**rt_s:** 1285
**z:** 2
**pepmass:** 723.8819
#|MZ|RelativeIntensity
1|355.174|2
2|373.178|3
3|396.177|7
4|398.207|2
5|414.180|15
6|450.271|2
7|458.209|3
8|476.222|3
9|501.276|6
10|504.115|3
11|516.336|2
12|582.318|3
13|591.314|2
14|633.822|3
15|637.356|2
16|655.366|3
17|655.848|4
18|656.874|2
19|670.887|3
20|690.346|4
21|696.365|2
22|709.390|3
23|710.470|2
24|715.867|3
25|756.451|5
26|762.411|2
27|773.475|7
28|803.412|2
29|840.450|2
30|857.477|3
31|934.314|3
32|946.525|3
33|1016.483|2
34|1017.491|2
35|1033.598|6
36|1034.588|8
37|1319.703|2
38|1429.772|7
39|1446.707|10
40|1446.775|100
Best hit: HFEPYGKVTNVR (60%)
Interpreted peaks: 414.180 b3 | 756.451 y7-NH3 | 773.475 y7 | 1033.598 y9

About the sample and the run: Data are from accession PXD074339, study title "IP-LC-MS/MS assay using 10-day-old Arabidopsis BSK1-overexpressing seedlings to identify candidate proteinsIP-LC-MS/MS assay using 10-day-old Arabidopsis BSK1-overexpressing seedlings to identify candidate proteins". The sample material stems from Arabidopsis thaliana. The sample: material: seedlings; time: 10 days; extract: anti-GFP immunoprecipitation. enzyme=trypsin. The instrument was timsTOF Pro, and the fragmentation method was CID.